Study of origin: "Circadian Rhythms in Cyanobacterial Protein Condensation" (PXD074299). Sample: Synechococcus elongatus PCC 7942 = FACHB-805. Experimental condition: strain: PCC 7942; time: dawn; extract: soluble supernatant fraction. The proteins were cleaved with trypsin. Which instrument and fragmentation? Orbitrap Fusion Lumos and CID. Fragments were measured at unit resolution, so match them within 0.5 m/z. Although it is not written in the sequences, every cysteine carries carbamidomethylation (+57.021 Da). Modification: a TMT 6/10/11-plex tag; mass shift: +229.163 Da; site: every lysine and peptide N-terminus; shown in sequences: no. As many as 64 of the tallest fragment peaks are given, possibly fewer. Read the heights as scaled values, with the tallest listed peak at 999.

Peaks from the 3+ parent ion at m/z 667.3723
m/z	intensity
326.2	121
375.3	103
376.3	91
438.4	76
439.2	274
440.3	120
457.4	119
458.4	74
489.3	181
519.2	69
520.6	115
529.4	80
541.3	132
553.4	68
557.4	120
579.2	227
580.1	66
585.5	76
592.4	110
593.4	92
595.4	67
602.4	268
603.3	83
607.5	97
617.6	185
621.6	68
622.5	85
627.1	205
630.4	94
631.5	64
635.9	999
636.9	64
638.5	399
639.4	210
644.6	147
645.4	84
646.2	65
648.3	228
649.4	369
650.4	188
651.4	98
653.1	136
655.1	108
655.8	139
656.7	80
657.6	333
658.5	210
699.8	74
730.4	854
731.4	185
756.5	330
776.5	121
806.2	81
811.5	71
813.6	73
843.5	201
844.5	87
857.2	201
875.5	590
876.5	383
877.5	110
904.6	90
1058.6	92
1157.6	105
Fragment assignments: 375.3 y3; 489.3 y4; 579.2 b11++; 602.4 y5; 603.3 y5 isotope; 635.9 y12++ or b12++; 699.8 b13++; 730.4 y6 or b6; 756.5 b14++; 813.6 b15++; 843.5 y7; 844.5 y7 isotope; 857.2 b16++; 904.6 b17-H2O++; 1058.6 b10; 1157.6 b11
Proposed peptide: SGAN(+0.98)GIPSSGVIQINSIR
Posterior probability: 80%
Close rivals: none
Neutral mass: 1999.095 Da